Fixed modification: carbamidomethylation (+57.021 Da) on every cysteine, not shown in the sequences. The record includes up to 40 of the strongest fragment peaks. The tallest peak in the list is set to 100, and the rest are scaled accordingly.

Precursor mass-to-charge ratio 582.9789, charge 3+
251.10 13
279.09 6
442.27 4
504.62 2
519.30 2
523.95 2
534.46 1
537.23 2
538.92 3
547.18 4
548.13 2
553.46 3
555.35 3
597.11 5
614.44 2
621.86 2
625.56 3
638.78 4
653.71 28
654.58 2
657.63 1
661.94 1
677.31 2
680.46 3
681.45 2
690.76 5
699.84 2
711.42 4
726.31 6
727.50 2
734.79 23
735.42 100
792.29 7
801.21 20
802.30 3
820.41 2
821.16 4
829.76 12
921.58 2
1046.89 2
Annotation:
597.11	y11++
653.71	y12++
734.79	y13++
279.09	b2
442.27	b3
555.35	b4
711.42	b5
921.58	b7
625.56	b10++
801.21	b13++
829.76	b14++
680.46	y7-H2O
251.10	a2
Proposed sequence: DYYIRPIKTVFGFGA (confidence 0.99)
Chemical formula: C85H123N19O21
Calculated mass: 1745.9141 Da
Intensity explained: 43%
Bond coverage: 8 of 14
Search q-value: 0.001
Taxon: Schizosaccharomyces pombe
Observed mass: 1745.915 Da
Termini: one end was not made by the enzyme

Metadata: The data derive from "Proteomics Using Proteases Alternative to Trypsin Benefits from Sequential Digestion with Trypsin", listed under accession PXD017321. Biological source: Schizosaccharomyces pombe OY26. Sample details: strain: oy26; material: whole cell lysate; extract: in-gel digest with AspN. Cleaved with Asp-N. Acquired on LTQ Orbitrap Elite with CID. Fragment m/z values are accurate only to about 0.5.